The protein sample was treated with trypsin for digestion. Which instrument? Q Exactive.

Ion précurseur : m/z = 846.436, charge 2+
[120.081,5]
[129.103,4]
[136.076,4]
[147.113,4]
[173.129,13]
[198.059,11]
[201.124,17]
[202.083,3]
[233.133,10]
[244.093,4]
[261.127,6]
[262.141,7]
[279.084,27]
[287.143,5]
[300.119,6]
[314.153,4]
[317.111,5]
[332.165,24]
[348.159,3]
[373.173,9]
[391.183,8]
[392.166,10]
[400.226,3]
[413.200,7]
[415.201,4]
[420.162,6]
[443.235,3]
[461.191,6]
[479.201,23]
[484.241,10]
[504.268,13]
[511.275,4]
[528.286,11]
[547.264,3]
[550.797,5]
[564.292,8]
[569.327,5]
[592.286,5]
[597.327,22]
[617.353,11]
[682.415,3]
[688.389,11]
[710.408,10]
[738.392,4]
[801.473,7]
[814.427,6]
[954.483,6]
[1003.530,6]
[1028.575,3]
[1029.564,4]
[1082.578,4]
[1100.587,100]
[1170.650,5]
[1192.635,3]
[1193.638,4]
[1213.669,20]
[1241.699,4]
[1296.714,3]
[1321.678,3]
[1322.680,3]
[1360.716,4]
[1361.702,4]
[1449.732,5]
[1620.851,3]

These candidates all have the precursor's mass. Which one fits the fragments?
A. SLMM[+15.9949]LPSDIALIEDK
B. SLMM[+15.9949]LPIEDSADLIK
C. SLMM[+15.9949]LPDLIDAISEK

The answer is A. Matched b and y ions per candidate: 16 for A, 10 for B and 10 for C.

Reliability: near certain
Fragment matches: {"147.113": "y1", "262.141": "y2", "391.183": "y3", "504.268": "y4", "617.353": "y5", "688.389": "y6", "801.473": "y7", "1003.530": "y9", "1100.587": "y10", "550.797": "y10++", "1213.669": "y11", "1360.716": "y12", "201.124": "b2", "332.165": "b3", "479.201": "b4", "592.286": "b5", "129.103": "y1-H2O", "373.173": "y3-H2O", "1082.578": "y10-H2O", "1296.714": "y12-CH4SO", "314.153": "b3-H2O", "415.201": "b4-CH4SO", "461.191": "b4-H2O", "528.286": "b5-CH4SO", "173.129": "a2", "564.292": "a5", "233.133": "internal-M[+15.9949]L-CO", "261.127": "internal-M[+15.9949]L", "279.084": "internal-MM[+15.9949]", "300.119": "internal-PSD", "392.166": "internal-LMM[+15.9949]", "484.241": "internal-PSDIA", "597.327": "internal-PSDIAL"}